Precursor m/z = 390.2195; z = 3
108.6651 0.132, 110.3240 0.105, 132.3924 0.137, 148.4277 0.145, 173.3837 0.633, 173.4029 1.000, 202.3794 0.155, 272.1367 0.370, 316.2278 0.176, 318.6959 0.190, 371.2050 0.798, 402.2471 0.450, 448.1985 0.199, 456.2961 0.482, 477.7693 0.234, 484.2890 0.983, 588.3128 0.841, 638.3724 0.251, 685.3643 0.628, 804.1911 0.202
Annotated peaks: 484.2890 = b4, 588.3128 = y6, 371.2050 = b3, 685.3643 = y7, 456.2961 = a4, 402.2471 = y4, 272.1367 = b2
Likeliest peptide: RDVLPGEAGVR
Confidence in the match: 99%
Molecular formula: C49H85N17O16
Share of listed intensity explained: 56%
Source protein: Histidine--tRNA ligase (hisS, A0A0D8FTV4)
Residues: 11-21
Taxon: Ferrimicrobium acidiphilum
Measured neutral mass: 1167.637 Da
Cleavage: one end was not made by the enzyme
Order not shown by the fragments: R1-D2, G6-E7, A8-R11

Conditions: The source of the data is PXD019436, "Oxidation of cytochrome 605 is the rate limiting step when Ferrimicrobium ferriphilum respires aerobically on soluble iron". Source organism: Ferrimicrobium acidiphilum DSM 19497. Enzyme: trypsin. Measured on Orbitrap Fusion (HCD).